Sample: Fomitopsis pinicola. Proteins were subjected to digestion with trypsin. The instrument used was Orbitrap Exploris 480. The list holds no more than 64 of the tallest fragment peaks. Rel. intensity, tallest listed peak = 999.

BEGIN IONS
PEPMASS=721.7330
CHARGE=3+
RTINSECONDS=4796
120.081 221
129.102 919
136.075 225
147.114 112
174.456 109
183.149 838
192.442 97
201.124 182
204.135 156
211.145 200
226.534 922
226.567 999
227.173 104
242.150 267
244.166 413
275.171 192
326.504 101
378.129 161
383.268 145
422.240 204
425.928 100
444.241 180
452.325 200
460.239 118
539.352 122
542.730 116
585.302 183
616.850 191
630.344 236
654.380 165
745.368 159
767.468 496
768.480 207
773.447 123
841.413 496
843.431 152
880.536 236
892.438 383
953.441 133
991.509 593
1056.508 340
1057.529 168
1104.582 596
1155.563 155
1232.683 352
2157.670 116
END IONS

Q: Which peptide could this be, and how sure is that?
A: DIKSPIIIQVSQGGAAYFAGK (99%)

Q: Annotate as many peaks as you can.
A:
120.081,imm(F)
129.102,y1-H2O+
136.075,imm(Y)
147.114,y1+
201.124,a2+
204.135,y2+
275.171,y3+
422.240,y4+
444.241,b4+
585.302,y5+
654.380,b6+
767.468,b7+
841.413,y9+
880.536,b8+
1056.508,y11+
1155.563,y12+

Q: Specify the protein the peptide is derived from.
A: Fructose-bisphosphate aldolase (DAEQUDRAFT_805213, A0A165LNJ1, Daedalea quercina), residues 51 to 71 (shared; other genes: 1).